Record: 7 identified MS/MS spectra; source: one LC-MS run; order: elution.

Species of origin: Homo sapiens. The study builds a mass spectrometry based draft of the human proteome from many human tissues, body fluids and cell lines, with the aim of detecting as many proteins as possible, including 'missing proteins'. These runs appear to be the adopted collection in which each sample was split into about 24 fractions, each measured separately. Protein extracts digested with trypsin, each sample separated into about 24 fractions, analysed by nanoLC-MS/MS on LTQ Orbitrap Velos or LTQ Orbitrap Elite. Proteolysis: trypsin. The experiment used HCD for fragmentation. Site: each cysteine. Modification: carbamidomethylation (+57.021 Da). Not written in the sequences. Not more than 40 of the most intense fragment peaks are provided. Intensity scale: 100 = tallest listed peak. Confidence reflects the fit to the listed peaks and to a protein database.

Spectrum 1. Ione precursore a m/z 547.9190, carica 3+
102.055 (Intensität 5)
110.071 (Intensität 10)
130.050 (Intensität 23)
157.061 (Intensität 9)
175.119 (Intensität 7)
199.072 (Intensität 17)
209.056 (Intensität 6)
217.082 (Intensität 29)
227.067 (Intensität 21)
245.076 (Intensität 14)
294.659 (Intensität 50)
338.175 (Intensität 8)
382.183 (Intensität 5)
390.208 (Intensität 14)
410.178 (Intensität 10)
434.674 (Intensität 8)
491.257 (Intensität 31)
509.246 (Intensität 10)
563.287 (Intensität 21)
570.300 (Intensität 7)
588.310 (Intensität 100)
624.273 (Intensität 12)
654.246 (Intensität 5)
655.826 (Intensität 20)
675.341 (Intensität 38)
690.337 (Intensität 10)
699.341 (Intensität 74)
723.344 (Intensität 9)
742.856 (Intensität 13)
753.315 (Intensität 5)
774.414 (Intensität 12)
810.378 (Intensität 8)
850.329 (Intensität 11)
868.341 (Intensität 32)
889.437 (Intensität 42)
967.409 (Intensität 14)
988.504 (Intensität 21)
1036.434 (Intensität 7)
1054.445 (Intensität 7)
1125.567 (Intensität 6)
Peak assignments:
175.119	y1
390.208	y3
491.257	y4
588.310	y5
294.659	y5²⁺
675.341	y6
338.175	y6²⁺
774.414	y7
889.437	y8
988.504	y9
1125.567	y10
563.287	y10²⁺
655.826	y12²⁺
699.341	y13²⁺
742.856	y14²⁺
245.076	b2
654.246	b6
753.315	b7
868.341	b8
434.674	b8²⁺
967.409	b9
1054.445	b10
570.300	y5-H2O
690.337	y13-H2O²⁺
227.067	b2-H2O
850.329	b8-H2O
1036.434	b10-H2O
130.050	a1
217.082	a2
410.178	int SGQH
110.071	Imm-H
Proposed peptide: [Acetyl]-DSSGQHVDVSPTSQR
Confidence in the match: 99%
Not ruled out: none close
Molecular formula: C65H104N22O28

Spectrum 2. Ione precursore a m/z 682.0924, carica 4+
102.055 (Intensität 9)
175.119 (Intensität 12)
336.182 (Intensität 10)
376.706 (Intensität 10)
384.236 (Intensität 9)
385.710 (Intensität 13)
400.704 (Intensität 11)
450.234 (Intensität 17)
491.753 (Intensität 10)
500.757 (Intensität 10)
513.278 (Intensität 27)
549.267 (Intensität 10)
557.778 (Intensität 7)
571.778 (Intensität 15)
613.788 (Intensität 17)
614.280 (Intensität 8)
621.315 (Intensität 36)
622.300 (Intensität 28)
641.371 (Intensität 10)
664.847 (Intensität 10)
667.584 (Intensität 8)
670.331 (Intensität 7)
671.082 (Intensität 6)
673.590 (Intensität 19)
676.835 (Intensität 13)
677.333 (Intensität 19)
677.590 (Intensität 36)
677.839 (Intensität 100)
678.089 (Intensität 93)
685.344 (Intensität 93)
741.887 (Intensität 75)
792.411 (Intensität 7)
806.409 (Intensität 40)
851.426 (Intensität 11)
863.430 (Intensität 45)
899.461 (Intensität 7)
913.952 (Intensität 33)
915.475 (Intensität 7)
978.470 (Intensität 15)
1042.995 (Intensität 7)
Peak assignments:
175.119	y1
336.182	y5²⁺
400.704	y6²⁺
571.778	y9²⁺
621.315	y10²⁺
685.344	y11²⁺
741.887	y12²⁺
806.409	y13²⁺
863.430	y14²⁺
913.952	y15²⁺
978.470	y16²⁺
1042.995	y17²⁺
384.236	b3
513.278	b4
641.371	b5
385.710	b6²⁺
899.461	b7
450.234	b7²⁺
500.757	b8²⁺
557.778	b9²⁺
622.300	b10²⁺
792.411	b13²⁺
676.835	y11-NH3²⁺
376.706	b6-H2O²⁺
491.753	b8-H2O²⁺
549.267	b9-NH3²⁺
613.788	b10-NH3²⁺
670.331	b11-NH3²⁺
677.590	p-H2O⁴⁺
677.839	p-NH3⁴⁺
102.055	Imm-E
677.333	y11-NH3²⁺ iso1
678.089	p-NH3⁴⁺ iso1
Proposed peptide: RQVEKEETNEIQVVNEEPQRDR
Confidence in the match: 99%
Not ruled out: none close
Molecular formula: C111H185N37O43

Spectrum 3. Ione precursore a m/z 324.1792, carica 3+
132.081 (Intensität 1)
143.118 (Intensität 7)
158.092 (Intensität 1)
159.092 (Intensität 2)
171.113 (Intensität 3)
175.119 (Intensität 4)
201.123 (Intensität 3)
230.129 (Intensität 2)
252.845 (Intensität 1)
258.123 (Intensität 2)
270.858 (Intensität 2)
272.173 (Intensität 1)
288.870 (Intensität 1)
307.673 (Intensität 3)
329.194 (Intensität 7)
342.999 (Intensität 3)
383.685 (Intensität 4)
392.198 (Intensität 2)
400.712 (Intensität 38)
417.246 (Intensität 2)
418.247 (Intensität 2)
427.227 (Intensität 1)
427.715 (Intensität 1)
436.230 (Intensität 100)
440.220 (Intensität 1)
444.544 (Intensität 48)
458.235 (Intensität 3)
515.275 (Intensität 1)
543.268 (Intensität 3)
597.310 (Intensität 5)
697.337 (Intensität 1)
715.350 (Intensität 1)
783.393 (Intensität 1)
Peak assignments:
175.119	y1
329.194	y3
458.235	y4
307.673	y5²⁺
400.712	y6²⁺
436.230	y7²⁺
171.113	b2
158.092	y1-NH3
597.310	y5-NH3
783.393	y6-NH3
392.198	y6-NH3²⁺
427.227	y7-H2O²⁺
427.715	y7-NH3²⁺
143.118	a2
230.129	int AW-CO
258.123	int AW
543.268	int AWRE
159.092	Imm-W
Proposed peptide: VAWREPGR
Confidence in the match: 99%
Not ruled out: none close
Molecular formula: C43H67N15O11

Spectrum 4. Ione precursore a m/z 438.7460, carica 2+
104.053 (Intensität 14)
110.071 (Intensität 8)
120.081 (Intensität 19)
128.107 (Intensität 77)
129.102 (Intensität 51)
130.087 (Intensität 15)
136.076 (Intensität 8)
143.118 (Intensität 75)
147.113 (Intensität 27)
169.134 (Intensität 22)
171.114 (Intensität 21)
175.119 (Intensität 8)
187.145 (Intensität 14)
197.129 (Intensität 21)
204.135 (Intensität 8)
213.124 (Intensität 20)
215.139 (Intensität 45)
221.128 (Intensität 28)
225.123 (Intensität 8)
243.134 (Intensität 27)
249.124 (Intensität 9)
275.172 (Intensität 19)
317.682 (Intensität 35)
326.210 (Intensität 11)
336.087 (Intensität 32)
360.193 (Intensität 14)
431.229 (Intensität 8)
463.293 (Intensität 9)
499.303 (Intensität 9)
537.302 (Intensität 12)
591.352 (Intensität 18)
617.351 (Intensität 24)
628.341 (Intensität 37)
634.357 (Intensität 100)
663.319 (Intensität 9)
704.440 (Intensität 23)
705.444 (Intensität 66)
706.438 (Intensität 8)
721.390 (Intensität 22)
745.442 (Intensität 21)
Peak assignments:
147.113	y1
204.135	y2
275.172	y3
537.302	y5
634.357	y6
317.682	y6²⁺
721.390	y7
243.134	b2
129.102	y1-H2O
130.087	y1-NH3
225.123	b2-H2O
128.107	a1
215.139	a2
169.134	int PV-CO
197.129	int PV
360.193	int PVY
431.229	int PVYA
136.076	Imm-Y
Proposed peptide: [Acetyl]-LSPVYAGK
Confidence in the match: 99%
Not ruled out: none close
Molecular formula: C41H65N9O12

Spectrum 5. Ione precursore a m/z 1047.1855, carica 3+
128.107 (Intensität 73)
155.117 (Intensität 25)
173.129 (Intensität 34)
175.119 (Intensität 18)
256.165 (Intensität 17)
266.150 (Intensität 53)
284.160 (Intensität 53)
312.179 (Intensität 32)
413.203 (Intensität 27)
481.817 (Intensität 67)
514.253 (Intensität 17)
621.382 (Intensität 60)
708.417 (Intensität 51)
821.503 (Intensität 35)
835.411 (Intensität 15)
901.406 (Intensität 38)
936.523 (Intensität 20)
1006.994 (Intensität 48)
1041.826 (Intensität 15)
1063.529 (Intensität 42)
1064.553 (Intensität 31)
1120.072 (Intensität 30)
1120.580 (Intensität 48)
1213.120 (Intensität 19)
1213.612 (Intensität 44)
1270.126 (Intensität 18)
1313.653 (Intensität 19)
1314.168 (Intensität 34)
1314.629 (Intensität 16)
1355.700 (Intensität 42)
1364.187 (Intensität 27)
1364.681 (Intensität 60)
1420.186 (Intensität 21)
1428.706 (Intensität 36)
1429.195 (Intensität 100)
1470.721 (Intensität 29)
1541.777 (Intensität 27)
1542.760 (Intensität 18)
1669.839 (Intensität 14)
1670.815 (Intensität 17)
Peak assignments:
175.119	y1
312.179	y2
621.382	y5
708.417	y6
821.503	y7
936.523	y8
1355.700	y12
1541.777	y14
835.411	y15²⁺
1006.994	y18²⁺
1063.529	y19²⁺
1120.072	y20²⁺
1213.120	y21²⁺
1270.126	y22²⁺
1313.653	y23²⁺
1364.187	y24²⁺
1428.706	y25²⁺
284.160	b2
413.203	b3
514.253	b4
901.406	b7
1470.721	b12
1669.839	b14
1420.186	y25-NH3²⁺
266.150	b2-H2O
128.107	a1
256.165	a2
1120.580	y20²⁺ iso1
1213.612	y21²⁺ iso1
1364.681	y24²⁺ iso1
1429.195	y25²⁺ iso1
Proposed peptide: [Acetyl]-LQETSNWLLSQQQADGSFQDLSPVIHR
Confidence in the match: 99%
Not ruled out: none close
Molecular formula: C137H211N39O46

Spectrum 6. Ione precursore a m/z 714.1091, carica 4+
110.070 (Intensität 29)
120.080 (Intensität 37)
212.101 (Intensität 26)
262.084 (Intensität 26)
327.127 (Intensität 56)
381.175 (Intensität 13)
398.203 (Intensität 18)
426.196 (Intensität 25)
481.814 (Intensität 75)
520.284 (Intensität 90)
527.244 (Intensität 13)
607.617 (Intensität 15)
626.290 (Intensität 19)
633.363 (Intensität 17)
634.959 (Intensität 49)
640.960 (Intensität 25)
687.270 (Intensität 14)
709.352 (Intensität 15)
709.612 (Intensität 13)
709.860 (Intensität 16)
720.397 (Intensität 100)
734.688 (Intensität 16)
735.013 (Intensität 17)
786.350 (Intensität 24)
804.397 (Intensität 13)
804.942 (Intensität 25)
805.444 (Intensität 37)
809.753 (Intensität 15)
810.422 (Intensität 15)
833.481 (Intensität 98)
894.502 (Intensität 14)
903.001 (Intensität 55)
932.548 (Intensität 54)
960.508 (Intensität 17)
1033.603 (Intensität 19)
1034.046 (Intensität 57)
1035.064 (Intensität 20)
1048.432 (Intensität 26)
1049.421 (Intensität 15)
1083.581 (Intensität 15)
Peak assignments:
520.284	y4
633.363	y5
720.397	y6
833.481	y7
932.548	y8
1033.603	y9
804.942	y14²⁺
903.001	y16²⁺
960.508	y17²⁺
1034.046	y18²⁺
1083.581	y19²⁺
809.753	y21³⁺
212.101	b2
327.127	b3
426.196	b4
527.244	b5
687.270	b6
1048.432	b9
640.960	b17³⁺
398.203	a4
709.352	p-H2O⁴⁺
262.084	int TC
110.070	Imm-H
120.080	Imm-F
805.444	y14²⁺ iso1
Proposed peptide: PNDVTCVFDPVHTISHTVISLPTFR as its M+1 isotope
Confidence in the match: 90%
Not ruled out: none close
Molecular formula: C128H198N34O38S

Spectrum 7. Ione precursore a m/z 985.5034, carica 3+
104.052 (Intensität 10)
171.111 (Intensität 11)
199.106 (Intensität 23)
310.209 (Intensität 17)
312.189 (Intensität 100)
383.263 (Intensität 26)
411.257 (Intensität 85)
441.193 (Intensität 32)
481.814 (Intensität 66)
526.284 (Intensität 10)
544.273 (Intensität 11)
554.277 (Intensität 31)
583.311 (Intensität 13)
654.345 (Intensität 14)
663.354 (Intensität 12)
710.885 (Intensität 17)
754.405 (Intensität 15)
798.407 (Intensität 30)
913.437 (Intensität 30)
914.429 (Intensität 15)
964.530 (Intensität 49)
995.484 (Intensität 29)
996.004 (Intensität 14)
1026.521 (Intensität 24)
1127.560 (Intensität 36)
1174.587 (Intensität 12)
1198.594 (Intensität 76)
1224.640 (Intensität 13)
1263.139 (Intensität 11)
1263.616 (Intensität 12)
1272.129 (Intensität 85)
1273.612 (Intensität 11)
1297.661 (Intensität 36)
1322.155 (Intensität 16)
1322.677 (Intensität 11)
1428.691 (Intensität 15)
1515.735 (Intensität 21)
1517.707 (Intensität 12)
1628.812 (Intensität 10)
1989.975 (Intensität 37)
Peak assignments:
583.311	y5
798.407	y7
913.437	y8
1026.521	y9
1127.560	y10
1198.594	y11
1297.661	y12
1428.691	y13
1515.735	y14
1628.812	y15
1989.975	y18
995.484	y18²⁺
1272.129	y23²⁺
199.106	b2
312.189	b3
411.257	b4
964.530	b9
1224.640	b11
1263.616	y23-NH3²⁺
171.111	a2
383.263	a4
310.209	int PIV
441.193	int PVED
554.277	int PVEDL
104.052	Imm-M
Proposed peptide: TPIVPVEDLPYTLSMVATIDSQHGIEK as its M+1 isotope
Confidence in the match: 90%
Not ruled out: none close
Molecular formula: C132H213N31O43S